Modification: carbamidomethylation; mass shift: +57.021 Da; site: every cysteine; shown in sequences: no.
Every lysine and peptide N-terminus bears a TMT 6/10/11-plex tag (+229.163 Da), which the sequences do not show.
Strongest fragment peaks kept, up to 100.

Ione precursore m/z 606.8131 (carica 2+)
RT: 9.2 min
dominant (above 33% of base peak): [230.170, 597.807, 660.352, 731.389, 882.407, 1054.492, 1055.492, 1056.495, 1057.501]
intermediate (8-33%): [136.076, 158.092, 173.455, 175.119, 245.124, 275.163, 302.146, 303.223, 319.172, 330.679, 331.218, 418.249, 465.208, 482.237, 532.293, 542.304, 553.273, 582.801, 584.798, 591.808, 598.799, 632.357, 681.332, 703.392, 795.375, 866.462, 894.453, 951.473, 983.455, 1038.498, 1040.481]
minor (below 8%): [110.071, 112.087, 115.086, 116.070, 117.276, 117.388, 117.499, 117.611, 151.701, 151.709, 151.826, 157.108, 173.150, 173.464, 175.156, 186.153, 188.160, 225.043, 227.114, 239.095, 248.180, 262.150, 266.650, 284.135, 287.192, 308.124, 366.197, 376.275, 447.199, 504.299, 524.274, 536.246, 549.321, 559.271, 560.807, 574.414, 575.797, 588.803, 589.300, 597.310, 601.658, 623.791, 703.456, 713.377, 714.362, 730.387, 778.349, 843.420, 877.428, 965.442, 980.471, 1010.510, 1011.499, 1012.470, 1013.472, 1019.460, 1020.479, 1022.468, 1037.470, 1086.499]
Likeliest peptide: TSNQAYGSR
Chance of being right: 99%
Lower-ranked matches: none found
Chemical formula: C47[13C]4H82N15[15N]O18
Calculated monoisotopic mass: 1211.6098 Da
Error: +1.6 ppm
Matched intensity: 48%
Bond coverage: 8 of 8
Observed mass: 1211.612 Da
Ions assigned:
m/z 175.119: y1
m/z 262.150: y2
m/z 319.172: y3
m/z 482.237: y4
m/z 553.273: y5
m/z 681.332: y6
m/z 795.375: y7
m/z 882.407: y8
m/z 331.218: b1
m/z 418.249: b2
m/z 532.293: b3
m/z 660.352: b4
m/z 731.389: b5
m/z 894.453: b6
m/z 951.473: b7
m/z 1038.498: b8
m/z 157.108: y1-H2O
m/z 158.092: y1-NH3
m/z 245.124: y2-NH3
m/z 302.146: y3-NH3
m/z 465.208: y4-NH3
m/z 536.246: y5-NH3
m/z 778.349: y7-NH3
m/z 713.377: b5-H2O
m/z 714.362: b5-NH3
m/z 877.428: b6-NH3
m/z 303.223: a1
m/z 504.299: a3
m/z 632.357: a4
m/z 703.392: a5
m/z 866.462: a6
m/z 1010.510: a8
m/z 597.807: precursor-H2O(2+)
m/z 308.124: internal YGS
m/z 112.087: imm. R-NH3
m/z 136.076: imm. Y
m/z 230.170: tag ion

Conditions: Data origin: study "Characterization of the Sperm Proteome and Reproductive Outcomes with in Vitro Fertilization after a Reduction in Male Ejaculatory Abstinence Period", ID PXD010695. Source species: Homo sapiens. Experimental condition: material: sperm from semen; clinical group: normal. Proteins were cut into peptides with trypsin. Data were collected with HCD fragmentation on Orbitrap Fusion.